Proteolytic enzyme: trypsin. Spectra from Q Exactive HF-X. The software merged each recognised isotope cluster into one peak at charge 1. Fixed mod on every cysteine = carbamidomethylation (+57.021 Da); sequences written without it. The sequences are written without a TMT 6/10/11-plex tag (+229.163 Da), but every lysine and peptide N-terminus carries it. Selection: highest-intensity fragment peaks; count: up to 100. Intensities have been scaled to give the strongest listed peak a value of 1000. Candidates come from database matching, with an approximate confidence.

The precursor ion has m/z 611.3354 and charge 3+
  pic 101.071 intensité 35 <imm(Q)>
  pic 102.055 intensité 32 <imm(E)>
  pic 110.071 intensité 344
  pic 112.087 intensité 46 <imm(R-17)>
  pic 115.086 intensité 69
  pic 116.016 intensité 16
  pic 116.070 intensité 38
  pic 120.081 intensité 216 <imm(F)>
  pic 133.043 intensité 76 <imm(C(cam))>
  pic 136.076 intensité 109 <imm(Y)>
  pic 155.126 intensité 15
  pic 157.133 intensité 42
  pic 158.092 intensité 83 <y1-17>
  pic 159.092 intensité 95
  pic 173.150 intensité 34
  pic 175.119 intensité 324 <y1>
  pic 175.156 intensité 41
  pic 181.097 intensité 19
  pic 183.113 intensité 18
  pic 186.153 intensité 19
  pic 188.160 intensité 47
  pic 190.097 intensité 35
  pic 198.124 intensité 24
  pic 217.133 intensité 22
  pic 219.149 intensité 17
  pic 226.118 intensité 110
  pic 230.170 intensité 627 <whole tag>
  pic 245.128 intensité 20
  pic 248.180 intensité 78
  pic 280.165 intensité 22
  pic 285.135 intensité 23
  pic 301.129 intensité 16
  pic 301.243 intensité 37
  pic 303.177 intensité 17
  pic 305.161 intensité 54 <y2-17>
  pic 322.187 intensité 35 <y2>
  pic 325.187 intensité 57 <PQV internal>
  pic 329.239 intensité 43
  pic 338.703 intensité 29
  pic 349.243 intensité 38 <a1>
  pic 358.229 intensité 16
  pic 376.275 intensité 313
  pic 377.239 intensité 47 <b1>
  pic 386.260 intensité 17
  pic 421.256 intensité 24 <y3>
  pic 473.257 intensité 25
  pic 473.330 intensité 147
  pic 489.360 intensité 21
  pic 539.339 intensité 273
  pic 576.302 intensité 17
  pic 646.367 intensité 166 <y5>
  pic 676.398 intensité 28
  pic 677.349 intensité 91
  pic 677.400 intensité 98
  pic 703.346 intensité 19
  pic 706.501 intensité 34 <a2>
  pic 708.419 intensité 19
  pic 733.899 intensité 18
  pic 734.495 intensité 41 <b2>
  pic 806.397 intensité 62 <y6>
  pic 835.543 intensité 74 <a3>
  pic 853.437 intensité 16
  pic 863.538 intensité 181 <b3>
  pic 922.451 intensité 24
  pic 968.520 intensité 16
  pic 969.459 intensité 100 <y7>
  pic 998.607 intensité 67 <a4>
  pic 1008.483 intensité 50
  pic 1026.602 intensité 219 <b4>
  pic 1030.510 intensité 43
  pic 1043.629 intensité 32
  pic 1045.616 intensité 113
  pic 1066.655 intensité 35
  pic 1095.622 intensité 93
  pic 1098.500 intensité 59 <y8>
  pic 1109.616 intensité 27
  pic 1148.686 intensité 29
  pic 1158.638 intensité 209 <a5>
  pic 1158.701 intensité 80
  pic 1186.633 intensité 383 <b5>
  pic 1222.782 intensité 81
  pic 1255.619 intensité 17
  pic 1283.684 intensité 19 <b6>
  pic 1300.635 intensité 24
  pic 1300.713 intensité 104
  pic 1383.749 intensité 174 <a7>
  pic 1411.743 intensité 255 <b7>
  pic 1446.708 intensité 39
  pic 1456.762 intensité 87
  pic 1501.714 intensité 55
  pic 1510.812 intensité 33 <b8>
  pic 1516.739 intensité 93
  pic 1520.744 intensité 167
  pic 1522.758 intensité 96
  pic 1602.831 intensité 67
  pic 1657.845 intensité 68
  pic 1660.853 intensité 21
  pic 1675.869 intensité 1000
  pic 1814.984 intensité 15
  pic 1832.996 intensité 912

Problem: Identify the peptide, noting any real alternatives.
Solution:
1) FKEYCPQVFR (prob. 99%)

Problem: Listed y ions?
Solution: y1, y2, y3, y5, y6, y7 and y8.